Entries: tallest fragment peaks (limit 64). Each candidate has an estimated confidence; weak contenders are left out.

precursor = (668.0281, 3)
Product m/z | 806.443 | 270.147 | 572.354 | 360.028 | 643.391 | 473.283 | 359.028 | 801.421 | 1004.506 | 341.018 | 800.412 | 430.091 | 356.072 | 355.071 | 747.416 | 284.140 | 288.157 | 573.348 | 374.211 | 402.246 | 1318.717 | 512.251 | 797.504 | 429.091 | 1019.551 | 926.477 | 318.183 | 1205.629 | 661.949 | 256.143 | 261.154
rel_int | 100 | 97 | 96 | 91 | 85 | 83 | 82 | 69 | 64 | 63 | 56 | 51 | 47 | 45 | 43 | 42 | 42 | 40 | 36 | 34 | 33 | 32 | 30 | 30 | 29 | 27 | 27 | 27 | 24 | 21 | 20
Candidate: SSILPWLDAGGVYAVANLR
Confidence: confident, 99%
Modified residues: none | Calculated monoisotopic mass: 2001.0684 Da | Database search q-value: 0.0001 | Order taken from the database: S1-I3, P5-W6, D8-A9, G10-V12, N17-R19
Fragment annotation:
256.143 → int(PW-CO)
270.147 → b3-H2O
284.140 → int(PW)
288.157 → b3
402.246 → y3
473.283 → y4
512.251 → int(PWLD)
572.354 → y5
643.391 → y6
801.421 → y15 2+
806.443 → y7
1019.551 → y10
1205.629 → y12
1318.717 → y13

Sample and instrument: Sample from Myxococcus xanthus. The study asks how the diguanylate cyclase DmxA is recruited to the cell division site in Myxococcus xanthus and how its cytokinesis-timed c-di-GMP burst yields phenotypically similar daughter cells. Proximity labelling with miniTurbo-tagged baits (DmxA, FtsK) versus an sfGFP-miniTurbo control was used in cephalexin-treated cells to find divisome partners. Sample details: material: cells; treatment: biotin 100 µM and cephalexin 35 µg/ml; time: 4 h; medium: 1% CTT liquid medium; extract: streptavidin enrichment of biotinylated proteins, on-bead tryptic digest. enzyme=trypsin. Fragment spectra were generated by HCD and measured on Orbitrap Exploris 480.